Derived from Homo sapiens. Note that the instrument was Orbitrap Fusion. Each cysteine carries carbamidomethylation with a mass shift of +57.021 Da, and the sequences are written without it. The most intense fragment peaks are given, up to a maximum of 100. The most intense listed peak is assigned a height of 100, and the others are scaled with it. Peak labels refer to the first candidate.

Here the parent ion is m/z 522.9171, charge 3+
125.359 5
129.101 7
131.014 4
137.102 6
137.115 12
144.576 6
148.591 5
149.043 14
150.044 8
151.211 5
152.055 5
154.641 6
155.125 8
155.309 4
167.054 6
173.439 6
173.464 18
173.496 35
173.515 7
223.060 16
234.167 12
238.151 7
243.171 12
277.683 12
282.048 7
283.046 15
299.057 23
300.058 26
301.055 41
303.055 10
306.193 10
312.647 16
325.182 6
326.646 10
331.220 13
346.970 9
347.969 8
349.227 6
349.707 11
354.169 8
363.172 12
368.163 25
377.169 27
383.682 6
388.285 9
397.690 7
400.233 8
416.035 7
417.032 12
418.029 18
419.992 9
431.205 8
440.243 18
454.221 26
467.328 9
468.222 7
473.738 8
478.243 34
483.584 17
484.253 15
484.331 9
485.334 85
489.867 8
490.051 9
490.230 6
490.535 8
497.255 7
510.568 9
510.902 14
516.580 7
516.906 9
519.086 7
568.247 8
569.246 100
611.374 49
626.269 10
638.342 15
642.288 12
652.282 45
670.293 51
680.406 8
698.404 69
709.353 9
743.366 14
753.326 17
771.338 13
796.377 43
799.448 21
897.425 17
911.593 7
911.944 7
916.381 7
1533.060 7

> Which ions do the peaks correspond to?
y1 at 155.125 | y3 at 388.285 | y4 at 485.334 | y4++ at 243.171 | y6 at 709.353 | y7 at 796.377 | y8 at 897.425 | b2 at 238.151 | b3 at 325.182 | b4 at 454.221 | b5 at 569.246 | b6 at 670.293 | b7 at 771.338 | y1-H2O at 137.115 | y4-H2O at 467.328 | y5-H3PO4++ at 277.683 | y6-H3PO4 at 611.374 | y6-H3PO4++ at 306.193 | y7-H3PO4 at 698.404 | y7-H3PO4++ at 349.707 | y8-H3PO4 at 799.448 | y8-H3PO4++ at 400.233 | b6-H2O at 652.282 | b6-H2O++ at 326.646 | b7-H2O at 753.326 | b7-H2O++ at 377.169 | precursor-H2O+++ at 516.906 | PK[Label:13C(6)15N(2)] internal at 234.167 | PPK[Label:13C(6)15N(2)] internal at 331.220

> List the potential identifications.
R[Label:13C(6)15N(4)]ASEDTTSGS[Phospho]PPK[Label:13C(6)15N(2)]K[Label:13C(6)15N(2)], high

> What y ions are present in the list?
y1, y3, y4, y6, y7 and y8.